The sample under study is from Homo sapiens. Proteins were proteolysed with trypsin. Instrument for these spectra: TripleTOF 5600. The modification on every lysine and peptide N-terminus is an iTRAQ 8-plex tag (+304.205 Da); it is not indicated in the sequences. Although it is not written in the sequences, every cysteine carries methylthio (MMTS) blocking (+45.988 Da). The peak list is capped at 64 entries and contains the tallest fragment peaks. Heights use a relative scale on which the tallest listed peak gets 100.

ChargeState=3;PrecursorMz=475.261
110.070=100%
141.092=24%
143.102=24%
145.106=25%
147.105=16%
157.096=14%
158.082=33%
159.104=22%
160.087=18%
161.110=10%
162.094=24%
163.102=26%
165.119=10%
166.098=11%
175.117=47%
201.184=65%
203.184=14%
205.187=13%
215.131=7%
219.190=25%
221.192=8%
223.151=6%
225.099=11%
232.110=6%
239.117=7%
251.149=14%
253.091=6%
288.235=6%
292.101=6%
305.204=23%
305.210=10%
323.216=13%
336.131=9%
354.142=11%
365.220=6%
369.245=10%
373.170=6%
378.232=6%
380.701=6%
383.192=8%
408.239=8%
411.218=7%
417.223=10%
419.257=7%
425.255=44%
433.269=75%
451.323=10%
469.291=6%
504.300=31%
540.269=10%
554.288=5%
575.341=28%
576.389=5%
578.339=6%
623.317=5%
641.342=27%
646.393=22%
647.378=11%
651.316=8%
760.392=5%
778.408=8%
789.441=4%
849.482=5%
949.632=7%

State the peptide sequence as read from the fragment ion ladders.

A precursor at m/z 475.261 with charge 3+ means a neutral mass of 1422.761 Da.

y fragments, read from the C-terminus, starting with one water and one proton (19.018):
y1 175.117: +156.099 = R
y3 425.255: +250.138 = a gap (could be H + L/I, in either order)
y5 641.342: +216.087 = a gap (could be D + T, or E + S, in either order)
y6 778.408: +137.066 = H
Gap between the last y ion and the whole peptide (MH+): 645.36 = a gap, left open

b ladder from the N-terminus, baseline proton = 1.007:
b1 433.269: +432.262 = Q with the terminal +304.21
b2 504.300: +71.031 = A
b3 575.341: +71.041 = A
b4 646.393: +71.052 = A

Sequence with mass gaps: QAAAH<gap 216.087><gap 250.138>R.

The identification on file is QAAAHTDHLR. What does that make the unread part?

TD weighs 216.075, for the gap of 216.087.
HL weighs 250.143, for the gap of 250.138.
Its calculated mass is 1422.763 Da, and the precursor gives 1422.761.

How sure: confident
Peaks accounted for:
175.117  y1
425.255  y3
641.342  y5
778.408  y6
433.269  b1
504.300  b2
575.341  b3
646.393  b4
408.239  y3-NH3
623.317  y5-H2O
760.392  y6-H2O
380.701  y6-H2O++
354.142  internal HTD
110.070  H immonium
305.210  whole tag